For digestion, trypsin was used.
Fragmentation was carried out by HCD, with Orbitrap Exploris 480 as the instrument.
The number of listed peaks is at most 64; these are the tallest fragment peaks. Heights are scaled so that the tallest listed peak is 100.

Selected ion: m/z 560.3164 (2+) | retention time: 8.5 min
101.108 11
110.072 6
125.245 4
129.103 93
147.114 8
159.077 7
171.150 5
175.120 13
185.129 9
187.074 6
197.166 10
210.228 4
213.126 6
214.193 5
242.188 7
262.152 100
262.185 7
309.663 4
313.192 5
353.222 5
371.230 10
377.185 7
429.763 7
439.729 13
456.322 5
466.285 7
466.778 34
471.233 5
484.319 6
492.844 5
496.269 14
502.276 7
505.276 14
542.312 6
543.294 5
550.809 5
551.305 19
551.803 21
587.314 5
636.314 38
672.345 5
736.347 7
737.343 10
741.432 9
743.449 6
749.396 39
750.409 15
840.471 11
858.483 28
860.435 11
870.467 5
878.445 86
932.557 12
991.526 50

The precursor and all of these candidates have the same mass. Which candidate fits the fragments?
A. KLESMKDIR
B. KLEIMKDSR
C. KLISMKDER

KLEIMKDSR (B). For the b and y ions, the match counts are 8 for A, 15 for B and 6 for C.

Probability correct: 99%
Explained peaks: 101.108 = a(1), 175.120 = y(1), 214.193 = a(2), 242.188 = b(2), 262.152 = y(2), 353.222 = b(3)-H2O, 371.230 = b(3), 377.185 = y(3), 439.729 = y(7)^2, 456.322 = a(4), 484.319 = b(4), 496.269 = y(8)^2, 505.276 = y(4), 551.305 = prec-H2O^2, 551.803 = prec-NH3^2, 636.314 = y(5), 743.449 = b(6), 749.396 = y(6), 840.471 = b(7)-H2O, 858.483 = b(7), 860.435 = y(7)-H2O, 878.445 = y(7), 991.526 = y(8)